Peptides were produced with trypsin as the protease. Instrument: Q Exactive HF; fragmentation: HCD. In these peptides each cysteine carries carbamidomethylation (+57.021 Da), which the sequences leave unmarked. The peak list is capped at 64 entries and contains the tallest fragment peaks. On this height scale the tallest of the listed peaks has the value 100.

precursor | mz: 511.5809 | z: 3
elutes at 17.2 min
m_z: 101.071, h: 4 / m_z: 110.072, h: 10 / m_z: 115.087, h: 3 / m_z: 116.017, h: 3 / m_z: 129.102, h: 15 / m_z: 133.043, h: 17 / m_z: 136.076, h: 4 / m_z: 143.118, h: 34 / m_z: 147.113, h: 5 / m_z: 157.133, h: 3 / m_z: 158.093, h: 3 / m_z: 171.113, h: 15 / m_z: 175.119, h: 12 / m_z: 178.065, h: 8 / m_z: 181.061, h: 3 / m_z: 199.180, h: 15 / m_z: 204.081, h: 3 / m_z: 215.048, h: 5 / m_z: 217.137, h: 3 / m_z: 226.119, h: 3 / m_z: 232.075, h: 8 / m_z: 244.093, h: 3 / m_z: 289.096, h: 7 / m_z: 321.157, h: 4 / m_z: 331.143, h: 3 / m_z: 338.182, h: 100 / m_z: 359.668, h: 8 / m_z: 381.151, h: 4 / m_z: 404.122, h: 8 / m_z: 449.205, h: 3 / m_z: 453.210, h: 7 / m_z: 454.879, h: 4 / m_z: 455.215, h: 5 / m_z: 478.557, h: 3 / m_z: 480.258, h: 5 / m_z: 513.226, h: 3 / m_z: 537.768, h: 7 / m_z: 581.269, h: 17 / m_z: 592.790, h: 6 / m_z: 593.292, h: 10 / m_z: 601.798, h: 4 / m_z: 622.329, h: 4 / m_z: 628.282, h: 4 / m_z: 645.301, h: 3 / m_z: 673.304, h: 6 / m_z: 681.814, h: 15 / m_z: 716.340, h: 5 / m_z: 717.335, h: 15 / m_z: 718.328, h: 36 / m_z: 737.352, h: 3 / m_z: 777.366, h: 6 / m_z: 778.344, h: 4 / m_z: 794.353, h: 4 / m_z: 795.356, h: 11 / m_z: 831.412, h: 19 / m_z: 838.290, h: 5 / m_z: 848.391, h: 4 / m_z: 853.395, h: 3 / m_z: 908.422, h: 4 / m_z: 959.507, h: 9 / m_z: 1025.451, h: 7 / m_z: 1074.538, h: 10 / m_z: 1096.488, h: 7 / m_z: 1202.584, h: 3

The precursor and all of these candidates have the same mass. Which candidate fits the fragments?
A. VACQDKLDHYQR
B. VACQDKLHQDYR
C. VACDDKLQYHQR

Candidate B: VACQDKLHQDYR.

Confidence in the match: near certain, 99%
Fragment assignments: 101.071 -> Imm-Q, 110.072 -> Imm-H, 133.043 -> Imm-C(cam), 136.076 -> Imm-Y, 143.118 -> a(2), 158.093 -> y(1)-NH3, 171.113 -> b(2), 175.119 -> y(1), 204.081 -> int AC-CO, 232.075 -> int AC, 244.093 -> int QD, 289.096 -> int CQ, 321.157 -> y(2)-NH3, 331.143 -> b(3), 338.182 -> y(2), 359.668 -> y(5)(2+), 381.151 -> int HQD, 404.122 -> int CQD, 453.210 -> y(3), 454.879 -> y(10)(3+), 455.215 -> y(10)(3+) isotope, 478.557 -> y(11)(3+), 480.258 -> y(7)(2+), 537.768 -> y(8)(2+), 581.269 -> y(4), 592.790 -> y(9)-H2O(2+), 593.292 -> y(9)-NH3(2+), 601.798 -> y(9)(2+), 673.304 -> y(10)-NH3(2+), 681.814 -> y(10)(2+), 717.335 -> y(11)(2+), 718.328 -> y(5), 831.412 -> y(6), 959.507 -> y(7), 1074.538 -> y(8), 1202.584 -> y(9)